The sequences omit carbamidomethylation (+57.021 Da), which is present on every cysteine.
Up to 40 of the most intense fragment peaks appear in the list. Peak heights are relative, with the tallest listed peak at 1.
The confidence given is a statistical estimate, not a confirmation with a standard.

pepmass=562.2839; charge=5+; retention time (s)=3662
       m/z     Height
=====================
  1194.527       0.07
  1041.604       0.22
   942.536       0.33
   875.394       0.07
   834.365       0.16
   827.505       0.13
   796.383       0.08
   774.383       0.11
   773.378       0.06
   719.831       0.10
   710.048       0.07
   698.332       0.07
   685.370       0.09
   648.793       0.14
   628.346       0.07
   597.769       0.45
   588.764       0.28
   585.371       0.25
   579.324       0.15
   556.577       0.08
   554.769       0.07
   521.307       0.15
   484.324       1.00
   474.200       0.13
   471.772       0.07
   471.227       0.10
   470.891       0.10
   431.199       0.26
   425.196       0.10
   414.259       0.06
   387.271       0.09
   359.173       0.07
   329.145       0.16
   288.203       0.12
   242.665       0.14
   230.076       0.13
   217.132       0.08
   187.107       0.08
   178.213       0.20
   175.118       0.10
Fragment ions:
- 175.118: y1
- 230.076: int ND
- 242.665: y4^2+
- 288.203: y2
- 329.145: int NDV
- 359.173: int PFN
- 387.271: y3
- 414.259: y6^2+
- 431.199: b10^3+
- 471.772: y7^2+
- 474.200: int PFND
- 484.324: y4
- 521.307: y8^2+
- 556.577: b13^3+
- 585.371: y5
- 588.764: b9-H2O^2+
- 597.769: b9^2+
- 685.370: y11^2+
- 719.831: b11^2+
- 827.505: y6
- 834.365: b13^2+
- 942.536: y7
- 1041.604: y8
- 1194.527: b9
Call: HCEHTK[GG]SLSPFNDVVDK[GG]TPVIR - 80% / something unlisted - 20%
Measured neutral mass: 2806.383 Da

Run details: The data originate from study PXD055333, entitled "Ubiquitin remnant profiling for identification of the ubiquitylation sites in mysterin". The specimen is from Homo sapiens. Experimental condition: strain: HEK293T; material: cells; genotype: mysterin RZ finger mutant (H4509A) overexpression; extract: K-ε-GG ubiquitin remnant peptide enrichment. The enzyme used for digestion was trypsin. Acquisition: HCD on Orbitrap Fusion Lumos.